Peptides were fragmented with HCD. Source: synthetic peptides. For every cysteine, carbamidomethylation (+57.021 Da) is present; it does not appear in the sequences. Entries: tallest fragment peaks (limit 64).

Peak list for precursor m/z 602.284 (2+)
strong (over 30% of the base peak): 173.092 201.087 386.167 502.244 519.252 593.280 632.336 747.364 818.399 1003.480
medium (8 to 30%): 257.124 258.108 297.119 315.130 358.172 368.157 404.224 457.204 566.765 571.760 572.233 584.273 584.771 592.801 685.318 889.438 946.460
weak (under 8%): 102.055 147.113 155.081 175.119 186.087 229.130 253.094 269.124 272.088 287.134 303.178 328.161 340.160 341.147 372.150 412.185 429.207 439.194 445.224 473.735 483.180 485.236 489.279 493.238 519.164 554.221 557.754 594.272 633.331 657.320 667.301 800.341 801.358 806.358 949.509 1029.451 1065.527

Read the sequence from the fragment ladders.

Precursor m/z 602.284, charge 2+, neutral mass 1202.553 Da.

y ladder, read from the C-terminal end, beginning with water plus a proton (19.018):
y1 175.119: +156.101 = R
y2 303.178: +128.059 = Q
y3 404.224: +101.046 = T
y4 519.252: +115.028 = D
y5 632.336: +113.084 = L/I
y6 747.364: +115.028 = D
y7 818.399: +71.035 = A
y8 889.438: +71.039 = A
y9 946.460: +57.022 = G
y10 1003.480: +57.020 = G
Going from the last y ion to the whole peptide (MH+): 200.08 = a mass that would fit A + E

With a proton (1.007) as the starting point, the b ladder from the N-terminus reads:
b2 201.087: +200.080 = a mass that would fit A + E
b3 258.108: +57.021 = G
b4 315.130: +57.022 = G
b5 386.167: +71.037 = A
b6 457.204: +71.037 = A
b7 572.233: +115.029 = D
b8 685.318: +113.085 = L/I
b9 800.341: +115.023 = D
b11 1029.451: +229.110 = a mass that would fit Q + T
Difference between MH+ less water and the last b ion: 156.10 = R

Combined: [gap 200.080]GGAADLDTQR. These steps give only the mass of each gap. Any L could be I.

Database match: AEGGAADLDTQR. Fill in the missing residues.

200.080 Da is AE, whose residues add up to 200.080.
The whole peptide comes to 1202.553 Da, against 1202.553 measured.

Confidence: 99%
Peak labels:
102.055: Imm-E
173.092: a2
175.119: y1
186.087: internal GGA
201.087: b2
257.124: internal GGAA
258.108: b3
287.134: a4
297.119: b4-H2O
303.178: y2
315.130: b4
358.172: a5
368.157: b5-H2O
386.167: b5
404.224: y3
429.207: a6
439.194: b6-H2O
445.224: y8++
457.204: b6
473.735: y9++
493.238: y10-H2O++
502.244: y10++
519.252: y4
554.221: b7-H2O
557.754: y11-H2O++
566.765: y11++
572.233: b7
593.280: precursor-H2O++
632.336: y5
657.320: a8
667.301: b8-H2O
685.318: b8
747.364: y6
800.341: b9
818.399: y7
889.438: y8
946.460: y9
1003.480: y10
1029.451: b11